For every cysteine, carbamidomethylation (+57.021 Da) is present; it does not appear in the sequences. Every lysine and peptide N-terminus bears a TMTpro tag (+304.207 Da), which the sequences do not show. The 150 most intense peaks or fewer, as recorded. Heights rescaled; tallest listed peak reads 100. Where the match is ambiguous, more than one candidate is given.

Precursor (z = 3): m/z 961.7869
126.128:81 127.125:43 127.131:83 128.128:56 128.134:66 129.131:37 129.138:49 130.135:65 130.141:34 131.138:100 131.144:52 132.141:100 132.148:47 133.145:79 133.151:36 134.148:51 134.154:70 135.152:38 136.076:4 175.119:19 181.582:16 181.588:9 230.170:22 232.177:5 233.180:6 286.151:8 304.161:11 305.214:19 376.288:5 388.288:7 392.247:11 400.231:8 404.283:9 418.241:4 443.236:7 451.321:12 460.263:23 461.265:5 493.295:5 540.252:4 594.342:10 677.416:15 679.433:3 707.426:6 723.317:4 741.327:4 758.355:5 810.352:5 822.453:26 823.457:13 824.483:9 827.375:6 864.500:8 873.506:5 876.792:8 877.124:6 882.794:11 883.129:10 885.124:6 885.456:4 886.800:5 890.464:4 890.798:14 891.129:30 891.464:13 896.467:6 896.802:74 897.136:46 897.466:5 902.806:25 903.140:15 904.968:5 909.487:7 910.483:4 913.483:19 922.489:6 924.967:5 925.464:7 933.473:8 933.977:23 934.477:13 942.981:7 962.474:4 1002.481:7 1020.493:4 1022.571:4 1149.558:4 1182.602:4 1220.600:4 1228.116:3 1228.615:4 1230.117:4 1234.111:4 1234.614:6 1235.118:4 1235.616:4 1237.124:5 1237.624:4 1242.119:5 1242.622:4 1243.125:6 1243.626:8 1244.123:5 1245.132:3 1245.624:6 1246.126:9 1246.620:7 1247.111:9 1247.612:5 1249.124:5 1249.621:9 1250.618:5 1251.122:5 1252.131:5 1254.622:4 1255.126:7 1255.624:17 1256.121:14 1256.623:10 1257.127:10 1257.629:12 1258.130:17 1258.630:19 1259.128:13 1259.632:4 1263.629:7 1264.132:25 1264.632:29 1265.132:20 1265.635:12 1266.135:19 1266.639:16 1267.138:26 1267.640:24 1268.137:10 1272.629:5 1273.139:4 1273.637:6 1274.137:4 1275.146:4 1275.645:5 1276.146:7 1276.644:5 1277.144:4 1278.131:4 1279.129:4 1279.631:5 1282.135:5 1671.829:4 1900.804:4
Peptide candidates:
1. STTLDSLYNKES(ph)S(ph)NDRER	85%
2. STTLDSLY(ph)NKESS(ph)NDRER	10%
The doubt is over which residue is modified.
Modified residues: phosphorylation on S12 and phosphorylation on S13; Molecular formula: C101[13C]14H191N29[15N]4O48P2; Calculated mass: 2882.3346 Da; Precursor mass error: +1.5 ppm; Cleavages seen: 10 of 17; From protein: RAVE complex protein Rav1 C-terminal domain-containing protein (PF3D7_0804500, A0A143ZZV5); Location: 352-369; Neutral mass: 2882.339 Da; Stretches of unproven order: Y8-D15
Annotation (first sequence):
131.138	tag reporter
132.141	tag reporter
127.131	tag reporter
126.128	tag reporter
133.145	tag reporter
134.154	tag reporter
128.134	tag reporter
130.135	tag reporter
128.128	tag reporter
131.144	tag reporter
134.148	tag reporter
129.138	tag reporter
132.148	tag reporter
127.125	tag reporter
135.152	tag reporter
129.131	tag reporter
133.151	tag reporter
130.141	tag reporter
822.453	b5
460.263	y3
305.214	intact tag
175.119	y1
823.457	b5 isotope
304.161	y2
392.247	b1
594.342	b3
286.151	y2-H2O
909.487	b6
443.236	y3-NH3
707.426	b4
758.355	y6-H3PO4
493.295	b2
461.265	y3 isotope
136.076	immonium Y
910.483	b6 isotope
1022.571	b7
679.433	a4

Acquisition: The biological source of the sample is Plasmodium falciparum 3D7. Experimental condition: strain: 3D7; material: schizonts; treatment: compound 2 for 2 h then washout for 15 min; extract: phosphopeptides (SMOAC TiO2 and Fe-NTA), high pH reversed-phase fraction; tmt mix: PKG-GFP control, pkg T695A and pkg T695E lines (rapamycin treated), 3 biological x 2 technical replicates; fraction: 4. Peptides were produced with trypsin as the protease. Acquisition details: instrument Orbitrap Eclipse, fragmentation HCD.